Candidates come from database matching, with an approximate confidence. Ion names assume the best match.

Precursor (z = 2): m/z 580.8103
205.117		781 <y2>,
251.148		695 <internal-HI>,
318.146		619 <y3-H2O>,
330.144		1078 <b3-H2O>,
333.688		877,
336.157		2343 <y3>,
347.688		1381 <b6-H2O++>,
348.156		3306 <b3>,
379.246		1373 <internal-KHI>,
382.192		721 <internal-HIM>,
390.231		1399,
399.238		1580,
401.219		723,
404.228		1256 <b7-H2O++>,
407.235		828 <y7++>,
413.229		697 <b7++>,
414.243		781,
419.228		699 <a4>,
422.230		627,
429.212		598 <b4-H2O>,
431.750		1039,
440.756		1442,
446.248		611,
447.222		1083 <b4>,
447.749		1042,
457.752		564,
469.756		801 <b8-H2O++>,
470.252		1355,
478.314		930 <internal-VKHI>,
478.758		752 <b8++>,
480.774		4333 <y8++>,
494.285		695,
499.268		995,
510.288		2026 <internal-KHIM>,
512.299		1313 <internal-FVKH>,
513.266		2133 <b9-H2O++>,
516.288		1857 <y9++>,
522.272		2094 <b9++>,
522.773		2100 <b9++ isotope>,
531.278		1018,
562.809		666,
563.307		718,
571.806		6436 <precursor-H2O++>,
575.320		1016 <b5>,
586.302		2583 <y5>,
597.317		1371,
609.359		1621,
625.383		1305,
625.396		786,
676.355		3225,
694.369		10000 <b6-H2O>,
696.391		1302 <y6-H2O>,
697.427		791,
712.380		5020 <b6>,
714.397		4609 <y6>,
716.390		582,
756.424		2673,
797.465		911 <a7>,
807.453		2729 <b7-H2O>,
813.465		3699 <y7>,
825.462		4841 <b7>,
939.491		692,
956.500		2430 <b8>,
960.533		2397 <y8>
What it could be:
#1 EAFVKHIMSV (99%)
Calculated monoisotopic mass: 1159.6060 Da | Mass error: +0.1 ppm | Matched intensity: 74% | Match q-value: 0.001 | Protein's organism: Mus musculus | Residues whose order the peaks leave open: none

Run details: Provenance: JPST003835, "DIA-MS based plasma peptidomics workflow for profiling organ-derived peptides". Sample from Mus musculus. Experimental condition: material: muscle; extract: endogenous peptide extract. No protease step here; the peptides were measured undigested. Which instrument? timsTOF HT.